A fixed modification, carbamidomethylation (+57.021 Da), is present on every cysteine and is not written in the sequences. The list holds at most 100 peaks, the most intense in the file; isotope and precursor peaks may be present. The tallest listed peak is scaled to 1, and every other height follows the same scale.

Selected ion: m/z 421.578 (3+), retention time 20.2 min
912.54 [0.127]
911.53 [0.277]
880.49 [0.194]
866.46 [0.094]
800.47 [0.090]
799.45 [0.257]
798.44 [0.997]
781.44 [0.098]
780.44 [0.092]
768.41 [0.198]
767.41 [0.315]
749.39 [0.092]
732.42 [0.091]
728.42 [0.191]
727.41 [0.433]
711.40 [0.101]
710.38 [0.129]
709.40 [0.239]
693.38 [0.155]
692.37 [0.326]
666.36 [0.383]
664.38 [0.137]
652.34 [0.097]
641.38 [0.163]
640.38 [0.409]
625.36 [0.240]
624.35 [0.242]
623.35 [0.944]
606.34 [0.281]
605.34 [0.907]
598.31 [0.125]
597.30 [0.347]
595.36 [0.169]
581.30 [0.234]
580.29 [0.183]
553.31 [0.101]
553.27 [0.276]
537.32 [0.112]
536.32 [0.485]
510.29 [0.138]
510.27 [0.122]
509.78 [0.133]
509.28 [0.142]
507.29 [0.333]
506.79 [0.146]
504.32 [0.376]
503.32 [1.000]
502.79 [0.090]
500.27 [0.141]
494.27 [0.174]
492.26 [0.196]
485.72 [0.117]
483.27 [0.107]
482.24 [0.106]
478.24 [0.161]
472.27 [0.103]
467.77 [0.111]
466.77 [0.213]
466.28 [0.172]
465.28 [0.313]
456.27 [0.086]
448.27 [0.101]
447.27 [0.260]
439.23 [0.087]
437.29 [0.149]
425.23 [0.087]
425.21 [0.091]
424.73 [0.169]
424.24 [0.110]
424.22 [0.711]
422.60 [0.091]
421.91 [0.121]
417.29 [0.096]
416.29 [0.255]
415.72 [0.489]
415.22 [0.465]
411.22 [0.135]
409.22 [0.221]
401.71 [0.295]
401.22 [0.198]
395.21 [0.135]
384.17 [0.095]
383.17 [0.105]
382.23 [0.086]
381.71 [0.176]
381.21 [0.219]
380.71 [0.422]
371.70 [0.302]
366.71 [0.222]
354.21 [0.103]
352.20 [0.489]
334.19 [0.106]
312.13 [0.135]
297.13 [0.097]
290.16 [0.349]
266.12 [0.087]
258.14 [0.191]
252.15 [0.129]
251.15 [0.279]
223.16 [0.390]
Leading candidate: HITLASHSIGVK
Confidence in the match: confident, 99%
Modified residues: none; Calculated mass: 1261.7143 Da; Explained intensity: 64%; Cleavages seen: 8 of 11; Order not shown by the fragments: H1-I2, I9-G10, V11-K12
Matched peaks:
a2	223.16
b2	251.15
int(SIG)	258.14
int(SHS)	312.13
b3-H2O	334.19
b3	352.20
b7-H2O++	371.70
b7++	380.71
b7++ M+1	381.21
int(ASHS)	383.17
int(HSIG)	395.21
int(LASH)	409.22
b8-H2O++	415.22
b8-H2O++ M+1	415.72
y4	416.29
y4 M+1	417.29
b8++	424.22
b8++ M+1	424.73
int(SHSI)	425.21
b8++ M+2	425.23
a4	437.29
b4-H2O	447.27
y9++	456.27
b4	465.28
b10-H2O++	500.27
y5	503.32
y5 M+1	504.32
y10++	506.79
b10++	509.28
b10++ M+1	509.78
b10++ M+2	510.29
b5	536.32
b5 M+1	537.32
a6	595.36
b6-H2O	605.34
b6-H2O M+1	606.34
b6	623.35
b6 M+1	624.35
y6	640.38
y6 M+1	641.38
y7-H2O	709.40
y7-NH3	710.38
y7	727.41
y7 M+1	728.42
y8-H2O	780.44
y8	798.44
y8 M+1	799.45
y9	911.53
y9 M+1	912.54

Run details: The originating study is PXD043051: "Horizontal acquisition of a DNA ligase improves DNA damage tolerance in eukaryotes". Sample organism: Adineta vaga. Sample details: material: whole animal soluble protein extract. Proteolysis: trypsin. These spectra were measured on timsTOF Pro.